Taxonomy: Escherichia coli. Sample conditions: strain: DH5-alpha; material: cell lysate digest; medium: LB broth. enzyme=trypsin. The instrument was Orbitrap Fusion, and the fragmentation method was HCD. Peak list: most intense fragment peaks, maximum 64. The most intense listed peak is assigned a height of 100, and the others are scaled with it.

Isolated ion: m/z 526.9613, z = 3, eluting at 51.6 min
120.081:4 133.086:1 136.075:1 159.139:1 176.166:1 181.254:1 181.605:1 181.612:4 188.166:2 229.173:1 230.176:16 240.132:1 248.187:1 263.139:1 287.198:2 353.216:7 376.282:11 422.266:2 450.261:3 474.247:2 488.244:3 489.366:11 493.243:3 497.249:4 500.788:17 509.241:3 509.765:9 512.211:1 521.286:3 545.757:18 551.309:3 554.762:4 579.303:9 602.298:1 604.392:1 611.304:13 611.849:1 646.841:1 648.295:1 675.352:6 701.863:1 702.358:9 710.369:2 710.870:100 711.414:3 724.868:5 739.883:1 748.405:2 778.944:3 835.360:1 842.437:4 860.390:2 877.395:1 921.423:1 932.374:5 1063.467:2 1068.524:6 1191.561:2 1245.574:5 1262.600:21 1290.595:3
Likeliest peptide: (+229.16)-GYEFINDIK(+229.16), carrying a sodium ion in place of a proton (+21.982 Da) at an undetermined site
Certainty: fairly high
Other contenders: none in contention
From protein: Elongation factor G (fusA, P0A6N0); Protein's organism: Escherichia coli
Peaks accounted for: 120.081 [immonium F], 136.075 [immonium Y], 287.198 [b1], 376.282 [y1], 422.266 [a2], 450.261 [b2], 489.366 [y2], 500.788 [y6^2+], 521.286 [prec-17^3+], 551.309 [a3], 579.303 [b3], 646.841 [y8^2+]